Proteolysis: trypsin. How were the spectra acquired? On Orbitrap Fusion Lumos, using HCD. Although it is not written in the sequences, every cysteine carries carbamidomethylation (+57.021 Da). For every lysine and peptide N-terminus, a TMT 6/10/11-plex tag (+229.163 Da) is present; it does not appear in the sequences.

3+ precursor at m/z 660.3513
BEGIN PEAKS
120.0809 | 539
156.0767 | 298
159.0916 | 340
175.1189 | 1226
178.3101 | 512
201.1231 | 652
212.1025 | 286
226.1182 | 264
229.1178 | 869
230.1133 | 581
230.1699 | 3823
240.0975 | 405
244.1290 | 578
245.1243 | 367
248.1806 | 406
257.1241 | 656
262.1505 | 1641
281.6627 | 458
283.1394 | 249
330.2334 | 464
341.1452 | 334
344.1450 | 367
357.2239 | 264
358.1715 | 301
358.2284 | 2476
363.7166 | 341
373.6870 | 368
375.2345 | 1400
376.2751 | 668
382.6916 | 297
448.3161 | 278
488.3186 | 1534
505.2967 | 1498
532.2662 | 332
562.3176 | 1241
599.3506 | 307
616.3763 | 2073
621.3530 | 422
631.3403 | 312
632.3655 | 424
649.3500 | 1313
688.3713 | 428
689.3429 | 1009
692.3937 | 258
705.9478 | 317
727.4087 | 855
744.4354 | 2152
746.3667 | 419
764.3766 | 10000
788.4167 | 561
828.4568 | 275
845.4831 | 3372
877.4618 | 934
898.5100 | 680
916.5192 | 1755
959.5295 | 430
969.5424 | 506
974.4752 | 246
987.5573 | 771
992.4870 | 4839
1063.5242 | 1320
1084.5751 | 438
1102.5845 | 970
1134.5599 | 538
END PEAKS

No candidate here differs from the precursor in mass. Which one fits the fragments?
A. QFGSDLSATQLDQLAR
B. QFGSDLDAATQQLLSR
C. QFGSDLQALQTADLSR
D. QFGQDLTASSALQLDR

Which one? B, QFGSDLDAATQQLLSR.

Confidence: 99%
What each peak is: 764.3766 (b5) | 992.4870 (b7) | 230.1699 (tag ion) | 845.4831 (y7) | 358.2284 (b1) | 744.4354 (y6) | 616.3763 (y5) | 916.5192 (y8) | 262.1505 (y2) | 488.3186 (y4) | 505.2967 (b2) | 375.2345 (y3) | 1063.5242 (b8) | 649.3500 (b4) | 562.3176 (b3) | 175.1189 (y1) | 1102.5845 (y10) | 877.4618 (b6) | 229.1178 (int(DL)) | 727.4087 (y6-NH3) | 987.5573 (y9) | 898.5100 (y8-H2O) | 257.1241 (int(QQ)) | 201.1231 (int(LS)) | 230.1133 (int(TQ)) | 244.1290 (int(AAT)) | 120.0809 (immonium F) | 1134.5599 (b9) | 969.5424 (y9-H2O) | 330.2334 (a1) | 1084.5751 (y10-H2O) | 621.3530 (a4) | 746.3667 (b5-H2O) | 344.1450 (int(DLD)) | 245.1243 (y2-NH3) | 363.7166 (y6-H2O²⁺) | 631.3403 (b4-H2O) | 599.3506 (y5-NH3) | 358.1715 (int(TQQ)) | 212.1025 (int(TQ-H2O)) | 828.4568 (y7-NH3) | 226.1182 (int(AAT-H2O)) | 357.2239 (y3-H2O) | 974.4752 (b7-H2O)